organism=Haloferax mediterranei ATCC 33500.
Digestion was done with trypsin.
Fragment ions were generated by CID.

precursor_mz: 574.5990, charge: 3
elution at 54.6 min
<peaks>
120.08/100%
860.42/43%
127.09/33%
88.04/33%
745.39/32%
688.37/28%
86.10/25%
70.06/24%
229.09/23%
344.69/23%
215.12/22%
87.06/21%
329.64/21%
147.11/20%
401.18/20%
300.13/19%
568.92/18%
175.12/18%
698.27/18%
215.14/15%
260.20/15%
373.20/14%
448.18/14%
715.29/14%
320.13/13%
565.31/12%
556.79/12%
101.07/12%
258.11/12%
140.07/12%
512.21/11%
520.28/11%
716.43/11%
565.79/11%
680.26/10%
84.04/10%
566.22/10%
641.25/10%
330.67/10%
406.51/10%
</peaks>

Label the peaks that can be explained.
260.20: y2
520.28: y4
688.37: y6
344.69: y6(2+)
745.39: y7
373.20: y7(2+)
860.42: y8
229.09: b2
300.13: b3
401.18: b4
715.29: b7
512.21: b5-H2O
641.25: b6-NH3
698.27: b7-NH3
87.06: a1
568.92: precursor-NH3(3+)
258.11: int(EQ)
320.13: int(GFD)
448.18: int(QGFD)
70.06: Imm-P
84.04: Imm-E-H2O
86.10: Imm-L/I
88.04: Imm-D
101.07: Imm-Q
120.08: Imm-F

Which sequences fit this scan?
NNATEQGFDGPAMEIK
Reliability: firm, 99%

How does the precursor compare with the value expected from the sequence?
A theoretical m/z of 574.5982 puts the error at +1.5 ppm.

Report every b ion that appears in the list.
b2, b3, b4 and b7.

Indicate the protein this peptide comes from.
Large ribosomal subunit protein uL22 (rpl22P, I3R7Q4), residues 98 to 113.